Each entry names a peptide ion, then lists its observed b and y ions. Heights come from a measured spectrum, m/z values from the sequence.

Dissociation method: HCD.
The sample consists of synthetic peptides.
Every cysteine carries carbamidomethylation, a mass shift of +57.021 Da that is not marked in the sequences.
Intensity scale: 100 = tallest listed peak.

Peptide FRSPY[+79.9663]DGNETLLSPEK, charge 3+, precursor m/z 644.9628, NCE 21
peak(147.113, 14) y1
peak(304.177, 4) b2
peak(343.708, 5) y6(2+)
peak(373.208, 29) y3
peak(394.232, 17) y7(2+)
peak(460.240, 78) y4
peak(509.195, 29) b8(2+)
peak(573.324, 100) y5
peak(573.716, 72) b9(2+)
peak(624.240, 56) b10(2+)
peak(680.782, 25) b11(2+)
peak(686.408, 83) y6
peak(737.324, 21) b12(2+)
peak(780.840, 12) b13(2+)
peak(787.456, 58) y7
peak(903.340, 17) b7
peak(916.499, 16) y8
peak(1017.383, 17) b8
peak(1146.425, 5) b9
peak(1247.473, 5) b10

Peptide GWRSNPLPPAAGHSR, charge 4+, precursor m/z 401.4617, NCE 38
peak(175.119, 22) y1
peak(200.109, 3) y3(2+)
peak(228.619, 4) y4(2+)
peak(244.108, 5) b2
peak(262.151, 7) y2
peak(264.138, 6) y5(2+)
peak(299.656, 6) y6(2+)
peak(301.146, 1) b5(2+)
peak(348.183, 52) y7(2+)
peak(349.672, 15) b6(2+)
peak(396.709, 24) y8(2+)
peak(399.210, 6) y3
peak(400.209, 9) b3
peak(406.214, 6) b7(2+)
peak(456.231, 20) y4
peak(487.241, 8) b4
peak(527.268, 48) y5
peak(598.306, 69) y6
peak(601.284, 100) b5
peak(695.358, 73) y7
peak(698.337, 1) b6

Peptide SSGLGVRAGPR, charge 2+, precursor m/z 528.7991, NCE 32
peak(175.071, 38) b2
peak(175.119, 73) y1
peak(232.093, 96) b3
peak(278.669, 15) y5(2+)
peak(329.193, 42) y3
peak(345.177, 15) b4
peak(356.714, 15) y7(2+)
peak(400.230, 100) y4
peak(441.767, 19) y9(2+)
peak(485.283, 15) y10(2+)
peak(657.368, 46) b7
peak(712.421, 19) y7
peak(785.426, 35) b9
peak(882.479, 50) b10

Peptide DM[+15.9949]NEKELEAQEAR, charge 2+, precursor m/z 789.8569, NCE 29
peak(175.119, 16) y1
peak(246.156, 38) y2
peak(263.070, 28) b2
peak(375.199, 12) y3
peak(377.113, 17) b3
peak(503.257, 15) y4
peak(506.155, 21) b4
peak(537.283, 19) y9(2+)
peak(574.294, 51) y5
peak(601.804, 6) y10(2+)
peak(634.250, 3) b5
peak(658.826, 34) y11(2+)
peak(703.337, 52) y6
peak(732.343, 48) y12(2+)
peak(763.293, 13) b6
peak(816.421, 77) y7
peak(876.377, 8) b7
peak(945.464, 100) y8
peak(1005.419, 6) b8
peak(1073.559, 58) y9
peak(1076.456, 2) b9
peak(1202.601, 20) y10
peak(1316.644, 15) y11
peak(1333.558, 4) b11

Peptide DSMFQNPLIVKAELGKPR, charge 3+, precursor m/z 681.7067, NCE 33
peak(175.119, 14) y1
peak(203.066, 23) b2
peak(272.172, 20) y2
peak(334.107, 19) b3
peak(385.730, 3) y7(2+)
peak(400.267, 5) y3
peak(449.777, 15) y8(2+)
peak(457.288, 22) y4
peak(481.175, 5) b4
peak(499.311, 14) y9(2+)
peak(555.853, 13) y10(2+)
peak(570.372, 24) y5
peak(612.395, 7) y11(2+)
peak(660.922, 100) y12(2+)
peak(672.853, 3) b12(2+)
peak(699.415, 22) y6
peak(717.943, 76) y13(2+)
peak(723.277, 3) b6
peak(770.452, 65) y7
peak(781.972, 46) y14(2+)
peak(855.507, 70) y15(2+)
peak(886.474, 2) b16(2+)
peak(898.547, 59) y8
peak(921.027, 15) y16(2+)
peak(935.001, 2) b17(2+)
peak(997.615, 77) y9
peak(1110.699, 32) y10
peak(1223.783, 9) y11
peak(1320.836, 25) y12
peak(1434.879, 6) y13

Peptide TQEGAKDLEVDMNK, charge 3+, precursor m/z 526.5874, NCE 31
peak(147.113, 29) y1
peak(230.114, 91) b2
peak(261.156, 43) y2
peak(303.649, 6) y5(2+)
peak(359.156, 12) b3
peak(365.672, 3) b7(2+)
peak(392.196, 54) y3
peak(416.178, 2) b4
peak(507.223, 68) y4
peak(546.274, 21) y9(2+)
peak(581.792, 9) y10(2+)
peak(606.292, 67) y5
peak(610.303, 54) y11(2+)
peak(615.310, 5) b6
peak(674.824, 100) y12(2+)
peak(730.337, 64) b7
peak(735.334, 40) y6
peak(738.854, 7) y13(2+)
peak(843.421, 8) b8
peak(848.418, 23) y7
peak(963.445, 43) y8
peak(972.463, 8) b9
peak(1091.540, 8) y9

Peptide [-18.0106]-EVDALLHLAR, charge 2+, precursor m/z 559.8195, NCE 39
peak(175.119, 30) y1
peak(211.108, 24) b2
peak(246.156, 24) y2
peak(305.195, 13) y5(2+)
peak(326.135, 89) b3
peak(359.240, 45) y3
peak(361.737, 6) y6(2+)
peak(397.172, 72) b4
peak(397.256, 5) y7(2+)
peak(454.769, 3) y8(2+)
peak(496.299, 100) y4
peak(510.256, 11) b5
peak(609.383, 81) y5
peak(623.340, 2) b6
peak(722.467, 27) y6
peak(760.399, 2) b7
peak(793.504, 10) y7
peak(908.531, 8) y8

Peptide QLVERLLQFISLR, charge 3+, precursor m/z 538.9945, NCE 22
peak(175.119, 2) y1
peak(242.150, 20) b2
peak(244.663, 8) y4(2+)
peak(288.203, 4) y2
peak(318.197, 16) y5(2+)
peak(341.218, 4) b3
peak(370.227, 6) b6(2+)
peak(375.235, 48) y3
peak(382.227, 14) y6(2+)
peak(426.769, 8) b7(2+)
peak(438.769, 2) y7(2+)
peak(488.319, 42) y4
peak(490.798, 10) b8(2+)
peak(564.332, 4) b9(2+)
peak(573.361, 14) y9(2+)
peak(635.388, 76) y5
peak(637.883, 42) y10(2+)
peak(687.417, 100) y11(2+)
peak(739.446, 2) b6
peak(743.959, 10) y12(2+)
peak(763.446, 44) y6
peak(852.530, 4) b7
peak(876.530, 4) y7

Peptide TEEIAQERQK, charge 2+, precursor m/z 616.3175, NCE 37
peak(147.113, 7) y1
peak(231.098, 98) b2
peak(360.140, 68) b3
peak(380.209, 6) y6(2+)
peak(431.272, 19) y3
peak(501.272, 9) y8(2+)
peak(560.315, 22) y4
peak(688.374, 35) y5
peak(759.411, 100) y6
peak(872.495, 42) y7
peak(1001.537, 59) y8

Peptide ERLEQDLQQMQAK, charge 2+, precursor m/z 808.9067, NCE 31
peak(147.113, 43) y1
peak(218.150, 68) y2
peak(286.151, 11) b2
peak(346.208, 35) y3
peak(386.185, 2) b6(2+)
peak(399.235, 4) b3
peak(442.727, 9) b7(2+)
peak(477.249, 37) y4
peak(506.757, 25) b8(2+)
peak(528.278, 26) b4
peak(570.786, 60) b9(2+)
peak(605.308, 26) y5
peak(636.306, 20) b10(2+)
peak(656.336, 19) b5
peak(700.335, 10) b11(2+)
peak(733.366, 17) y6
peak(735.854, 29) b12(2+)
peak(744.385, 39) y12(2+)
peak(771.363, 100) b6
peak(846.450, 50) y7
peak(884.447, 51) b7
peak(961.477, 13) y8
peak(1012.506, 75) b8
peak(1089.536, 14) y9
peak(1140.564, 68) b9
peak(1218.578, 6) y10
peak(1271.605, 59) b10
peak(1331.662, 8) y11
peak(1399.663, 41) b11
peak(1470.701, 30) b12